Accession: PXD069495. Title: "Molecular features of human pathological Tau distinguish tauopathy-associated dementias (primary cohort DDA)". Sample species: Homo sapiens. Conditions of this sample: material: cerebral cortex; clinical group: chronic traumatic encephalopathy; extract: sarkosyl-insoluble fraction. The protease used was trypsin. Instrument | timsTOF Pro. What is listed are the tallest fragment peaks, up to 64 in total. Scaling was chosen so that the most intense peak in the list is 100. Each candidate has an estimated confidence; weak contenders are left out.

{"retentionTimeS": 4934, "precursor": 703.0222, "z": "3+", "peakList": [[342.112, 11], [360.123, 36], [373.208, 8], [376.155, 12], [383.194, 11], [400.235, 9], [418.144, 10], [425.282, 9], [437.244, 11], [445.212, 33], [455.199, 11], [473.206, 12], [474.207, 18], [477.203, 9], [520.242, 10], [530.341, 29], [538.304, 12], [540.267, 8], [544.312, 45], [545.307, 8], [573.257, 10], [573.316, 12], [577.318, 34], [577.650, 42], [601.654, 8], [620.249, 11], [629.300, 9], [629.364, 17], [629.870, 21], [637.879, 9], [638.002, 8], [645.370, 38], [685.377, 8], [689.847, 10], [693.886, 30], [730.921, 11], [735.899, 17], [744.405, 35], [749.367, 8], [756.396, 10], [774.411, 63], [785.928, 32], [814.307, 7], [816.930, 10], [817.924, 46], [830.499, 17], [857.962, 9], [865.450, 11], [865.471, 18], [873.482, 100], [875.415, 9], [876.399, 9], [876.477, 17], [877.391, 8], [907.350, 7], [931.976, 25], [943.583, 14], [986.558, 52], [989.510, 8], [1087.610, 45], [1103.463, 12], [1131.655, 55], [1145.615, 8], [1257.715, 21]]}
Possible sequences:
- (fo)-MTDIMTEGITIVEDINKR, fair, 75%
- MT(fo)DIMTEGITIVEDINKR, speculative, 15%
The peaks do not settle the modification site.
Organism: Homo sapiens | Precursor neutral mass: 2106.045 Da
Fragment matches (first sequence):
400.235 → y3-17
437.244 → y7^2+
530.341 → y4
544.312 → y9^2+
620.249 → b5
629.364 → y11^2+
629.870 → y11^2+ isotope
645.370 → y5
685.377 → y12-17^2+
693.886 → y12^2+
735.899 → y13-17^2+
744.405 → y13^2+
756.396 → y6-18
774.411 → y6
857.962 → y15-17^2+
873.482 → y7
907.350 → b8
986.558 → y8
1087.610 → y9
1103.463 → b10-18
1257.715 → y11